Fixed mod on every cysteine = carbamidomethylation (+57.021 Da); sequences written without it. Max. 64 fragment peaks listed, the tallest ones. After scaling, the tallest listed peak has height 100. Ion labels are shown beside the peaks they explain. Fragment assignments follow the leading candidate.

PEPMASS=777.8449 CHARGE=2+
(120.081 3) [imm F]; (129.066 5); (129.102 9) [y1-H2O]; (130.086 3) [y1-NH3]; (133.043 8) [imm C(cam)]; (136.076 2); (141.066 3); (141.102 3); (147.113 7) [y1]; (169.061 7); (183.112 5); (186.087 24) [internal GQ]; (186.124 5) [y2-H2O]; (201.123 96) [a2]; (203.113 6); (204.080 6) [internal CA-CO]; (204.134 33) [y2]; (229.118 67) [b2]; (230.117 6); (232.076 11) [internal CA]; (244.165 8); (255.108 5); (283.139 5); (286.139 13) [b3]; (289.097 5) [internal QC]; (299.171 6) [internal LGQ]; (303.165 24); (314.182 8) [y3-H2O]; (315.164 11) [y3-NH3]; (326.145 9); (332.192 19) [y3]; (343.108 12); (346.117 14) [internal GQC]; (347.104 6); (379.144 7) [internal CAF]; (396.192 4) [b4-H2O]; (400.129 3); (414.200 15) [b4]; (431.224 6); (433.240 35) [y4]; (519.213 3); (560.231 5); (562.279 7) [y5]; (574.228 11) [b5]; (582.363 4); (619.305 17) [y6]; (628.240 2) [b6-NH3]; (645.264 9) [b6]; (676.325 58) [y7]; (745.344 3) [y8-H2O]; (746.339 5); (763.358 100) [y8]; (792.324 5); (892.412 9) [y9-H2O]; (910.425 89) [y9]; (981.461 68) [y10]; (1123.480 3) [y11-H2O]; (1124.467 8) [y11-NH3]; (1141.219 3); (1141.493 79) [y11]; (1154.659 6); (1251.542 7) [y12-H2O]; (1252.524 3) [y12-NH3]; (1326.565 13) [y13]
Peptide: DLGQCAFSGGETQGK
Est. probability: 99%
Modified residues: only the fixed ones; Formula: C63H99N19O25S; Monoisotopic mass: 1553.6780 Da; Precursor error: -1.8 ppm; Matched intensity: 86%; Observed mass: 1553.675 Da; Residues the ladder does not order: D1-L2

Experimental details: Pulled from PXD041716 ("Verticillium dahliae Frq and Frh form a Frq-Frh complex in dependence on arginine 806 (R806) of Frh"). The material is from Verticillium dahliae JR2. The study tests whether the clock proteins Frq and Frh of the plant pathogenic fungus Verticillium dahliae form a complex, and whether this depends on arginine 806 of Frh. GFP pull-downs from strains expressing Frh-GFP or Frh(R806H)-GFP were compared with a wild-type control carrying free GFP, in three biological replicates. Sample details: strain: JR2; material: mycelium; medium: simulated xylem medium; time: 2 days; extract: GFP pull-down eluate. Proteins were cut into peptides with trypsin. Acquired on Q Exactive HF. Processing: isotope clusters collapsed and converted to charge 1; other peaks left as measured.